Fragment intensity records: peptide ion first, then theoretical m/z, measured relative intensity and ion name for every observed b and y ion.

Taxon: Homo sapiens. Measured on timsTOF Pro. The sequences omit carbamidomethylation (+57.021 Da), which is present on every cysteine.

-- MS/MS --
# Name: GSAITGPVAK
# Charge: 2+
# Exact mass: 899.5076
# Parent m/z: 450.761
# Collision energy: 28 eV
M/Z,Rel. Int.,annotation
216.10,102,b3
218.15,43,y2
317.22,128,y3
329.18,59,b4
414.27,234,y4
430.23,58,b5
471.29,459,y5
487.25,44,b6
572.34,999,y6
584.30,68,b7
685.42,590,y7
756.46,246,y8
843.49,67,y9

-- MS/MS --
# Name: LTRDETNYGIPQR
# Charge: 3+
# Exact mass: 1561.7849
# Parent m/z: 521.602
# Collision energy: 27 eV
M/Z,Rel. Int.,annotation
371.24,467,b3
400.23,450,y3
513.31,543,y4
570.34,999,y5
615.31,812,b5
716.36,579,b6
733.40,608,y6
830.40,777,b7
847.44,461,y7
1050.49,304,b9

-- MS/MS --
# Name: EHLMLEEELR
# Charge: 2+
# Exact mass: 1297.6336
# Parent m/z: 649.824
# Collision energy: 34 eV
M/Z,Rel. Int.,annotation
267.11,861,b2
380.19,641,b3
511.23,486,b4
546.29,880,y4
675.33,724,y5
788.41,880,y6
919.46,614,y7
1011.45,999,b8
1032.54,477,y8

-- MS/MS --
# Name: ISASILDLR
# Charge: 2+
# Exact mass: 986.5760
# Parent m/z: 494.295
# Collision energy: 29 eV
M/Z,Rel. Int.,annotation
272.16,256,b3
288.20,187,y2
359.19,167,b4
403.23,438,y3
472.28,175,b5
516.31,113,y4
629.40,182,y5
700.39,166,b7
716.43,441,y6
787.47,999,y7
874.50,799,y8

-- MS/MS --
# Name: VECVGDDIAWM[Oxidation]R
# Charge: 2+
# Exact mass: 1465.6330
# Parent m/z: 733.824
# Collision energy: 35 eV
M/Z,Rel. Int.,annotation
389.15,592,b3
488.22,962,b4
508.23,897,y3
579.27,638,y4
807.38,481,y6
922.41,694,y7
979.43,999,y8
1078.50,324,y9

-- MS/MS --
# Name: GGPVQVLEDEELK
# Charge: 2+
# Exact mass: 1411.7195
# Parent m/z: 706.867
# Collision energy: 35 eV
M/Z,Rel. Int.,annotation
212.10,12,b3
260.20,136,y2
311.17,99,b4
389.24,92,y3
439.23,141,b5
518.28,158,y4
538.30,273,b6
633.31,200,y5
651.38,235,b7
762.35,391,y6
780.43,78,b8
875.44,999,y7
895.45,102,b9
974.50,653,y8
1102.56,351,y9
1153.54,26,b11
1201.63,66,y10
1266.62,24,b12
1298.68,82,y11

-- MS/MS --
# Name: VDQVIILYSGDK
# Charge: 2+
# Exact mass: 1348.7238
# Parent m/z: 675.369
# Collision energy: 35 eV
M/Z,Rel. Int.,annotation
262.14,560,y2
319.16,681,y3
343.16,757,b3
406.19,515,y4
442.23,999,b4
569.26,620,y5
682.34,409,y6
781.48,522,b7
795.42,386,y7
908.51,931,y8
1007.58,757,y9

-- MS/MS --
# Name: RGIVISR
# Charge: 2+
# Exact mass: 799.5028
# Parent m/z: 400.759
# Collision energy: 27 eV
M/Z,Rel. Int.,annotation
262.15,527,y2
327.21,445,b3
375.24,604,y3
426.28,538,b4
474.30,260,y4
539.37,619,b5
587.39,294,y5
626.40,209,b6
644.41,999,y6

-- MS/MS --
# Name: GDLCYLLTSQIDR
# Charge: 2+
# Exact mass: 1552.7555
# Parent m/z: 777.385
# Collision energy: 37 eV
M/Z,Rel. Int.,annotation
286.14,484,b3
446.17,565,b4
609.23,421,b5
618.32,308,y5
719.37,346,y6
832.45,408,y7
945.54,968,y8
1023.48,145,b9
1108.60,999,y9

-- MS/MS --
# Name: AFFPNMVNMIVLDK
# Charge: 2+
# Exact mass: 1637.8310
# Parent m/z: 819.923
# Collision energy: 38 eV
M/Z,Rel. Int.,annotation
219.11,999,b2
366.18,362,b3
375.22,508,y3
474.29,341,y4
708.32,216,b6
807.39,250,b7
832.46,37,y7
931.53,325,y8
1052.47,395,b9
1062.57,204,y9
1165.55,300,b10
1176.61,275,y10
1273.66,520,y11

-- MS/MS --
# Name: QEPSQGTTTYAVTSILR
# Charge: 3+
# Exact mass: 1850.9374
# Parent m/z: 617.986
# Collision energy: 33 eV
M/Z,Rel. Int.,annotation
258.11,38,b2
288.20,43,y2
355.16,109,b3
401.29,51,y3
442.19,57,b4
488.32,295,y4
562.82,12,y10 2+
570.25,165,b5
589.37,999,y5
613.34,180,y11 2+
627.27,98,b6
688.44,912,y6
728.32,119,b7
749.40,60,y14 2+
759.47,659,y7
797.93,37,y15 2+
829.37,68,b8
922.54,485,y8
930.42,36,b9
1023.58,89,y9
1093.48,27,b10
1124.63,116,y10
1164.52,20,b11
1225.68,43,y11
1263.59,12,b12
1282.70,26,y12
1410.76,29,y13
1497.79,5,y14

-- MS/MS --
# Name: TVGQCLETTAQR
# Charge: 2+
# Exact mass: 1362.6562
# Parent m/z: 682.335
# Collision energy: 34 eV
M/Z,Rel. Int.,annotation
303.18,531,y2
386.20,386,b4
546.23,799,b5
576.31,579,y5
659.32,138,b6
705.35,999,y6
818.44,517,y7
978.47,889,y8
1061.49,503,b10
1163.55,627,y10